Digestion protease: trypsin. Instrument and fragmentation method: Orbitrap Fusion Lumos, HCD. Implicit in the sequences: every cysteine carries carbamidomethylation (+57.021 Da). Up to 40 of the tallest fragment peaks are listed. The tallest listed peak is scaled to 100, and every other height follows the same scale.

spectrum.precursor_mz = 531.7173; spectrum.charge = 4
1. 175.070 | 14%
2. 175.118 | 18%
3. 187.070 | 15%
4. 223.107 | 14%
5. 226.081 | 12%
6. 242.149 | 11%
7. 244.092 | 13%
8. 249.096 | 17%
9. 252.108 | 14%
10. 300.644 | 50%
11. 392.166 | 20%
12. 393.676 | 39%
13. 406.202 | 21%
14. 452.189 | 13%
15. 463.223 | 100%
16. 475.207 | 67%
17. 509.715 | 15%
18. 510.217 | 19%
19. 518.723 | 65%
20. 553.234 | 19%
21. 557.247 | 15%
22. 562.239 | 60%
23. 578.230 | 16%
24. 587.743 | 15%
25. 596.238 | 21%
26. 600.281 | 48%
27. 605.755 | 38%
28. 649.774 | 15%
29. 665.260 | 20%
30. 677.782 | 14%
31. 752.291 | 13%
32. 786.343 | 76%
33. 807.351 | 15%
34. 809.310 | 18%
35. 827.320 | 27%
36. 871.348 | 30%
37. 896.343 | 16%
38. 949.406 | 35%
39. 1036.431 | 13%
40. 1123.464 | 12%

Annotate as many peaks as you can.
463.223 -> y5, 786.343 -> y8, 475.207 -> y9++, 518.723 -> y10++, 562.239 -> y11++, 300.644 -> y6++, 600.281 -> y6, 393.676 -> y8++, 605.755 -> y12++, 949.406 -> y9, 827.320 -> b9, 596.238 -> b6, 406.202 -> y4, 665.260 -> b7-H2O, 510.217 -> y10-H2O++ 13C, 553.234 -> y11-H2O++, 809.310 -> b9-H2O, 175.118 -> y1, 896.343 -> b10-H2O, 578.230 -> b6-H2O, 509.715 -> y10-H2O++, 187.070 -> b2, 223.107 -> y5-H2O++, 677.782 -> y14++, 175.070 -> internal SS, 752.291 -> b8-H2O, 1036.431 -> y10, 452.189 -> b4, 1123.464 -> y11

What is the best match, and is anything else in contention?
GEQHGSSSGSSSSYGQ[Deamidated]HGSGSR
Est. probability: 95%
Competing matches: n/a